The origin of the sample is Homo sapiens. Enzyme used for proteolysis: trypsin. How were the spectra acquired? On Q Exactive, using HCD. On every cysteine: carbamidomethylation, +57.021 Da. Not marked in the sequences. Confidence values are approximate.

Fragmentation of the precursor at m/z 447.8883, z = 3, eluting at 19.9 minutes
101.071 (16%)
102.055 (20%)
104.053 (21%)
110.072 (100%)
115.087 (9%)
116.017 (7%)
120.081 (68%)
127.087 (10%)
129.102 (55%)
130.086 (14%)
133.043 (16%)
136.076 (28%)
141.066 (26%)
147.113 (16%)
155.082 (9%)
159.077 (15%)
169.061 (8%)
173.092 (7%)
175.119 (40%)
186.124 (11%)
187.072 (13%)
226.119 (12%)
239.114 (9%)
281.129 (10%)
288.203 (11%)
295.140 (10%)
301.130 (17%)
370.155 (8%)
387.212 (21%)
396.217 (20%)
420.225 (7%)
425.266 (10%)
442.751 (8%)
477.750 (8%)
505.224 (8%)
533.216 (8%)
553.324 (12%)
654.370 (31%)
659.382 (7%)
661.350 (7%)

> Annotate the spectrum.
y1 +R 175.119, y2 +L 288.203, y3 +H 425.266, y4 +Q 553.324, y5 +T 654.370, y6++ +H 396.217, y7++ +Y 477.750, y6-H2O++ 387.212, b2-NH3 169.061, b3-H2O 239.114, b4-H2O 370.155, b5-H2O 533.216, a1 101.071, internal-YH 301.130, immonium M 104.053, immonium H 110.072, immonium Y 136.076

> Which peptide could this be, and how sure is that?
* QGAMYHTQHLR | firm